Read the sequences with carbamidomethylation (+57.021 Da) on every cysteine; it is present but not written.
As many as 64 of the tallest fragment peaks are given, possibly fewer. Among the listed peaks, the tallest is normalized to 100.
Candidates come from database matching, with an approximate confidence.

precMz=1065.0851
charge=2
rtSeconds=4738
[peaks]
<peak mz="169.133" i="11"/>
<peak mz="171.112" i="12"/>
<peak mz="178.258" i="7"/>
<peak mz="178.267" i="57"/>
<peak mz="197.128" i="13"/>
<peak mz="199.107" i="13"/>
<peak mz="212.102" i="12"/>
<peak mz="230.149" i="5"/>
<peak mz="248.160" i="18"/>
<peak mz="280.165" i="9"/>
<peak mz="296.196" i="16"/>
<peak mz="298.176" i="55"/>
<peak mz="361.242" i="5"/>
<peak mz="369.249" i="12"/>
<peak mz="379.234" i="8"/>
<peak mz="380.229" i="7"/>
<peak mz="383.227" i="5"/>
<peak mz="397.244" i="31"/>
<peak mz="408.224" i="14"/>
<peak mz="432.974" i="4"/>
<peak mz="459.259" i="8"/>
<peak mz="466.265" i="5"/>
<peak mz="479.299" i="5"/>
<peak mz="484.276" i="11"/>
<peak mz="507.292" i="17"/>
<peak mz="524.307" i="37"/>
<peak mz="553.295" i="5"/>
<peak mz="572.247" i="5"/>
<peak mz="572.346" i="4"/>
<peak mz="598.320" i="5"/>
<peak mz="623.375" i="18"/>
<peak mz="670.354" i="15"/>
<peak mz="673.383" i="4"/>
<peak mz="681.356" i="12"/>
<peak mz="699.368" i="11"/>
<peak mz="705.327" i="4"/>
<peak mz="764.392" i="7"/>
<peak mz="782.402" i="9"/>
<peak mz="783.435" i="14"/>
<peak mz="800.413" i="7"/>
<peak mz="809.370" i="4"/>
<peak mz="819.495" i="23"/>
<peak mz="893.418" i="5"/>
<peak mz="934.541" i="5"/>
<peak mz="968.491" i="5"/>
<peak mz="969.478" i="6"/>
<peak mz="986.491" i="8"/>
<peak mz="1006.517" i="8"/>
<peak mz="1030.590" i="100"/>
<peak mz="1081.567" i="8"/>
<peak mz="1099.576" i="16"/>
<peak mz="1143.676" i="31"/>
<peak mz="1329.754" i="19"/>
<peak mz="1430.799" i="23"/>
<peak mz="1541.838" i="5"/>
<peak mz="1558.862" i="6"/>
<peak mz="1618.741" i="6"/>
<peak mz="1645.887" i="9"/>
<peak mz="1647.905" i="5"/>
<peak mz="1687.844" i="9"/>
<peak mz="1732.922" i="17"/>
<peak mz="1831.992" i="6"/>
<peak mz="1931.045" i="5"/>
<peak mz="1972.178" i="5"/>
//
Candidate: TPVVSSQTWLPNPVVYITK (99%)
Calculated monoisotopic mass: 2128.1568 Da | Intensity explained: 80% | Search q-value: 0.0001 | Source protein: NADH dehydrogenase [ubiquinone] 1 beta subcomplex subunit 10 (NDUFB10, A0A096NKY8) | Location: 17-35
Peak assignments:
1030.590 → y9
298.176 → b3
524.307 → y4
397.244 → b4
1143.676 → y10
819.495 → y7
1430.799 → y12
1329.754 → y11
623.375 → y5
248.160 → y2
1732.922 → y15
507.292 → int(PNPVV)
296.196 → int(PVV)
1099.576 → b10
670.354 → int(PNPVVY)
408.224 → int(PNPV)
199.107 → b2
197.128 → int(PV)
681.356 → b7-H2O
212.102 → int(PN)
369.249 → a4
171.112 → a2
699.368 → b7
484.276 → b5
169.133 → int(PV-CO)
280.165 → b3-H2O
782.402 → b8-H2O
1645.887 → y14
379.234 → b4-H2O
459.259 → int(PVVY)
1081.567 → b10-H2O
986.491 → b9
800.413 → b8
1831.992 → y16
1558.862 → y13
361.242 → y3
1541.838 → y13-NH3
553.295 → b6-H2O
383.227 → int(PVVS)
1931.045 → y17
466.265 → b5-H2O
598.320 → int(PVVSSQ)
230.149 → y2-H2O
572.346 → y10^2

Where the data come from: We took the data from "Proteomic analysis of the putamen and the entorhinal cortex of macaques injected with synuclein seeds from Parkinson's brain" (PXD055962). Sample conditions: organism: Papio (baboon). The proteins had been digested by trypsin. Instrument and fragmentation method: Orbitrap Fusion Lumos, HCD.